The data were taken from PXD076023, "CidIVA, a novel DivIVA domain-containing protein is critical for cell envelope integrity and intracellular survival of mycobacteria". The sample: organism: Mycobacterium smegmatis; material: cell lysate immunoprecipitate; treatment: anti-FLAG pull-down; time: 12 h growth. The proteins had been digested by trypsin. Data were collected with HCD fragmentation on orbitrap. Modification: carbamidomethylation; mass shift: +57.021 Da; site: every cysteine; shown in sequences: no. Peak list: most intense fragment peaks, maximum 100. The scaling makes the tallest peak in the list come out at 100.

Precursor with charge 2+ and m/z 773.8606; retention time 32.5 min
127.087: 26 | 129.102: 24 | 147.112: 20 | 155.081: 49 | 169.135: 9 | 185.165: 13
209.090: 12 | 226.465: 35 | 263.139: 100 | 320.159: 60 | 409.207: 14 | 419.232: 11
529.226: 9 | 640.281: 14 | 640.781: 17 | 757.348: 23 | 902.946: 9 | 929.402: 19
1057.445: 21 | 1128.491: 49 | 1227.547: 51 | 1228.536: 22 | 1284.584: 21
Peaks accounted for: {"263.139": "y2 +PF", "320.159": "y3 +G", "419.232": "y4 +V", "757.348": "b8", "929.402": "b10 +GD", "1057.445": "b12 +GA", "529.226": "b12^2+", "1128.491": "b13 +A", "1227.547": "b14 +V", "1284.584": "b15 +G", "127.087": "int GP-CO", "155.081": "int GP"}
Top candidate: THGSSSSIGDGAAVGPF
Conf.: high, 90%
Calculated monoisotopic mass: 1545.7059 Da
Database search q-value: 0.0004
Neutral mass: 1545.707 Da
Termini: one end was not made by the enzyme
Stretches of unproven order: T1-I8, G9-D10, G11-A12, P16-F17